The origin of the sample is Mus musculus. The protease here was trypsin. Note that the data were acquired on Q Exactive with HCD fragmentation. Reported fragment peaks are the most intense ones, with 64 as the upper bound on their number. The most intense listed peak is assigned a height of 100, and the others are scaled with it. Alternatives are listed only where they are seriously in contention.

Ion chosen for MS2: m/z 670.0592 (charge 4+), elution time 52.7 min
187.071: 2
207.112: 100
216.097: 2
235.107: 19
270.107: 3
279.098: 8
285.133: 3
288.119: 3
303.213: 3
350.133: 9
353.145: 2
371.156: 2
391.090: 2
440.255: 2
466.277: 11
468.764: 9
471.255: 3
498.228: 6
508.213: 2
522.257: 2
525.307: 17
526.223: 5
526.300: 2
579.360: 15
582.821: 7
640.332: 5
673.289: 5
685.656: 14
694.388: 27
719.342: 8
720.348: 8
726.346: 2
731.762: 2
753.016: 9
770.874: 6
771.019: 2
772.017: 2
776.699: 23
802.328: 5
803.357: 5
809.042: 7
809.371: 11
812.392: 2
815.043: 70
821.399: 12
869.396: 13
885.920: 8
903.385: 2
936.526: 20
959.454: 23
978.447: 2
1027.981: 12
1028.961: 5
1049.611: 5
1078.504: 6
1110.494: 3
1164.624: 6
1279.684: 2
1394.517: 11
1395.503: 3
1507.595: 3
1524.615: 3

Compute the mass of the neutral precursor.
Mass (neutral) 2676.208 Da, computed as (m/z − 1.00728) × 4.

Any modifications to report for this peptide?
Yes, the peptide carries carbamidomethylation on C12 and a diglycine remnant of ubiquitin on K16.

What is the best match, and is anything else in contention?
AYDATTHFETTC[Carbamidomethyl]DDIK[GG]DIYKR [confident, 99%]

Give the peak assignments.
207.112 is a2, 815.043 is y19^3, 694.388 is y5, 776.699 is y18^3, 959.454 is y14^2, 936.526 is y6, 235.107 is b2, 525.307 is y7^2, 579.360 is y4, 685.656 is y15^3, 869.396 is y20^3, 1027.981 is y15^2, 821.399 is y12^2, 466.277 is y3, 468.764 is y6^2, 350.133 is b3, 753.016 is y17^3, 720.348 is y10^2, 885.920 is y13^2, 279.098 is YD internal, 719.342 is y16^3, 582.821 is y8^2, 1078.504 is y16^2, 770.874 is y11^2, 1164.624 is y8, 640.332 is y9^2, 1049.611 is y7, 303.213 is y2, 270.107 is DAT-H2O internal, 288.119 is DAT internal, 471.255 is DIK[GG] internal, 285.133 is HF internal, 812.392 is y12-H2O^2, 391.090 is C[Carbamidomethyl]DD internal, 187.071 is DA internal

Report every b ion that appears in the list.
b2 and b3.

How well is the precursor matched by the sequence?
Error -1.8 ppm vs. calculated m/z 670.0604.